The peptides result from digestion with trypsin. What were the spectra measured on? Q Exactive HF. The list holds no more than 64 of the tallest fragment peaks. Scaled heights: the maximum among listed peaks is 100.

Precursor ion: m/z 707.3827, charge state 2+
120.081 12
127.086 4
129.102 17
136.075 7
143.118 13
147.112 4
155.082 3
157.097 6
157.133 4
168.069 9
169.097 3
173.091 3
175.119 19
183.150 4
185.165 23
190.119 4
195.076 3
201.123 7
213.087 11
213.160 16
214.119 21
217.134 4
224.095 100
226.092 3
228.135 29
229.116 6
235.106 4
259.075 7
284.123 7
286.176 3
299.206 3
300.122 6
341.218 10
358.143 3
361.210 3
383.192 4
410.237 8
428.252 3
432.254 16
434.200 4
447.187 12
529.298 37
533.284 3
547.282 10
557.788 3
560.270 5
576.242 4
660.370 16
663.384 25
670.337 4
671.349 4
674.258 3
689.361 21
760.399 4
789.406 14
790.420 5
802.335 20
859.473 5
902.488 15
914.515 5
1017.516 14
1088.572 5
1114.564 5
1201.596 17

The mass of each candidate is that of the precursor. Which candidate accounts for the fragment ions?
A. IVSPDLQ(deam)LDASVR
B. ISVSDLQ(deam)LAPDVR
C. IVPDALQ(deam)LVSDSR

A

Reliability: 0.99
Explained peaks: 175.119: y1, 185.165: a2, 213.160: b2, 432.254: y4, 547.282: y5, 557.788: y10(2+), 660.370: y6, 789.406: y7, 902.488: y8, 1017.516: y9, 1114.564: y10, 1201.596: y11